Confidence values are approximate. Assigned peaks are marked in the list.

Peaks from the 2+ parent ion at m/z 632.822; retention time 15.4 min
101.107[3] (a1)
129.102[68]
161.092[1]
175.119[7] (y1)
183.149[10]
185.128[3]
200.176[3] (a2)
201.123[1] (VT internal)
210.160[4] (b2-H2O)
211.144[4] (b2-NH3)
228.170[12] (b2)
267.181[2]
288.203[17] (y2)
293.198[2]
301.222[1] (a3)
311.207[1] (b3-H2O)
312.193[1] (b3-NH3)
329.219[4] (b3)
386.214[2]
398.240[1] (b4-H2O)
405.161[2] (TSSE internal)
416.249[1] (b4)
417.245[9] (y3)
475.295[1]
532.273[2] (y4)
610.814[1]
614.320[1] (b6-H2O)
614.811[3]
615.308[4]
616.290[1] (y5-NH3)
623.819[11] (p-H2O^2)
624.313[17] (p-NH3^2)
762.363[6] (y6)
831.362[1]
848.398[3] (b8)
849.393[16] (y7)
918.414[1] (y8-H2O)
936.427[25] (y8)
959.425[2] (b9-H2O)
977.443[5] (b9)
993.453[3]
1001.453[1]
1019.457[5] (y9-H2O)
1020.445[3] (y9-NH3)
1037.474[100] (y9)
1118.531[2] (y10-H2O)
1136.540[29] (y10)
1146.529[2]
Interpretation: KVTSSETDEIR [very strong, 99%]
PTMs: none | Elemental formula: C51H89N15O22 | Monoisotopic mass: 1263.6307 Da | Neutral mass: 1263.629 Da

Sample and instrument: The technique used to fragment the peptides was HCD. Material: synthetic peptides.